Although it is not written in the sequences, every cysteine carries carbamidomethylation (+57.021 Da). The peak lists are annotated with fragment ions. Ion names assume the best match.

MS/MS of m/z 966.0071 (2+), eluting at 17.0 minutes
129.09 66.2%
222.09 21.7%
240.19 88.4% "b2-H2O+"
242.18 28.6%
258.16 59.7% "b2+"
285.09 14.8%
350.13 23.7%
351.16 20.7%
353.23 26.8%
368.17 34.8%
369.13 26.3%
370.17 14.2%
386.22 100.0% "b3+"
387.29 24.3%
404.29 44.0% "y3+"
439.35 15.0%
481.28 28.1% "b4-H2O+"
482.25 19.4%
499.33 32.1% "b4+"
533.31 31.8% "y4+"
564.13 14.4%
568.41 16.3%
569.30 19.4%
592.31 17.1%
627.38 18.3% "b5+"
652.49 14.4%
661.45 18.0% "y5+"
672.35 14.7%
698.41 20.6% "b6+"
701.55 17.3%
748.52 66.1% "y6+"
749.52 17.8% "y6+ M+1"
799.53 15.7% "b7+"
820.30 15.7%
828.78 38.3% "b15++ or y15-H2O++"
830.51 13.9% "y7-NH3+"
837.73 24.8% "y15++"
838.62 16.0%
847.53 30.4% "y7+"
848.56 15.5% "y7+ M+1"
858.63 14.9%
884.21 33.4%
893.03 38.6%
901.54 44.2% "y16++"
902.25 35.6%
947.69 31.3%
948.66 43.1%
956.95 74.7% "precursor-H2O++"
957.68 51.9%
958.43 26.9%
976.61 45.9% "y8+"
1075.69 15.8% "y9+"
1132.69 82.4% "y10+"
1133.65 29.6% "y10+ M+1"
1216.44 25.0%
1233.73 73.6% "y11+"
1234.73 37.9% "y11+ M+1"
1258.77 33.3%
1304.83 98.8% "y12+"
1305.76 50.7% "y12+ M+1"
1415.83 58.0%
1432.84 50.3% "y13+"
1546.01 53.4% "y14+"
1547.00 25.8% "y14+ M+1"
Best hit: EKQLQATGVEVSQEKEK (0.99)
Modifications: none | Monoisotopic mass: 1930.0007 Da | Error: -0.6 ppm | Explained intensity: 61% | Cleavages seen: 14 of 16 | Protein match: Uncharacterized protein (TGME49_225020, S8G5Q1) | Organism: Toxoplasma gondii | Residues the ladder does not order: K15-K17

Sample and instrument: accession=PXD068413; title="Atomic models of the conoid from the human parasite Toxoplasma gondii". Sample species: Toxoplasma gondii. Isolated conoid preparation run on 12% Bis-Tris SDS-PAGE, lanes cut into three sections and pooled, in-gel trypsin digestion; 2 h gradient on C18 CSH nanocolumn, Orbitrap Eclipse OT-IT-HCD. Protein cleavage by trypsin. Acquisition instrument: Orbitrap Eclipse. The fragment scans are low resolution (about ±0.5 m/z).